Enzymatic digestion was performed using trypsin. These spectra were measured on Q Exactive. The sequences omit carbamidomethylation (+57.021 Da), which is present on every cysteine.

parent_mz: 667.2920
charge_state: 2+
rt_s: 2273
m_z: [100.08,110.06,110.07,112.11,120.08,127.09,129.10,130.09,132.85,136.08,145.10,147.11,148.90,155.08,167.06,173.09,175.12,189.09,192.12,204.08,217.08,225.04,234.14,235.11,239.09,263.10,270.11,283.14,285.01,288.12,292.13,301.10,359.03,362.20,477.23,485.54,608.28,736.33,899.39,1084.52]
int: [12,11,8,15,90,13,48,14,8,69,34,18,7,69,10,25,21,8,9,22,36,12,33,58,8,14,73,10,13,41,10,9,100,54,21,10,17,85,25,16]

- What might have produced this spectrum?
  ATDFYGAMDGASK, 99%

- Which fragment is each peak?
  120.08 immonium F, 129.10 y1-H2O+, 130.09 y1-NH3+, 136.08 immonium Y, 145.10 a2+, 147.11 y1+, 155.08 b2-H2O+, 173.09 b2+, 189.09 internal-TD-CO, 217.08 internal-TD, 234.14 y2+, 235.11 internal-DF-CO, 263.10 internal-DF, 270.11 b3-H2O+, 288.12 b3+, 362.20 y4+, 477.23 y5+, 608.28 y6+, 736.33 y8+, 899.39 y9+

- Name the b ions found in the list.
  b2 and b3.

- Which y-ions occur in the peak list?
  y1, y2, y4, y5, y6, y8 and y9.

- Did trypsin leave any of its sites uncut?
  None were missed.